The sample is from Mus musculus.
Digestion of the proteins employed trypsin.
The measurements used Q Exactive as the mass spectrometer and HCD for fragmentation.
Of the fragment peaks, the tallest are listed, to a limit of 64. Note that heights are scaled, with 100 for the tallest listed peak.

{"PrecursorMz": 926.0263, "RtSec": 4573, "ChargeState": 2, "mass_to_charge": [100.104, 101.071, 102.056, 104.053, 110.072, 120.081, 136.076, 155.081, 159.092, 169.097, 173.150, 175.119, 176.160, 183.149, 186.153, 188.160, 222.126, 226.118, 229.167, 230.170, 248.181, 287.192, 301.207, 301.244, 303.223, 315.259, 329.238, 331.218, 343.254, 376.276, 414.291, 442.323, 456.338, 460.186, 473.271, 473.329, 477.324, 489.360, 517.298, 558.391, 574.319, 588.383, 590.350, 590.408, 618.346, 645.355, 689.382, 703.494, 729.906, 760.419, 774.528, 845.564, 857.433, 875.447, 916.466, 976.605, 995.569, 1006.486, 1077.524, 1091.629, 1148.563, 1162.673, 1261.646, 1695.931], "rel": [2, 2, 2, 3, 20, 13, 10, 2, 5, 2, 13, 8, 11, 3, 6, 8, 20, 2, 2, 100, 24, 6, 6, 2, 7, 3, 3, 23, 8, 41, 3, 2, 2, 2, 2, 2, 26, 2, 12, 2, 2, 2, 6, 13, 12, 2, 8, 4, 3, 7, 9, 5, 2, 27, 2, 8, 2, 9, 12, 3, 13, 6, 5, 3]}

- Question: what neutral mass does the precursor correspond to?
  1850.038 Da [(m/z − 1.00728) × 2].

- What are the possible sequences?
  [TMT6plex]-TWTAADMAALITK[TMT6plex] - 99%

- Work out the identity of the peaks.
  376.276 = y1; 477.324 = y2; 590.408 = y3; 703.494 = y4; 774.528 = y5; 845.564 = y6; 976.605 = y7; 1091.629 = y8; 1162.673 = y9; 331.218 = b1; 517.298 = b2; 618.346 = b3; 689.382 = b4; 760.419 = b5; 875.447 = b6; 1006.486 = b7; 1077.524 = b8; 1148.563 = b9; 1261.646 = b10; 857.433 = b6-H2O; 303.223 = a1; 590.350 = a3; 104.053 = immonium M; 159.092 = immonium W; 230.170 = intact tag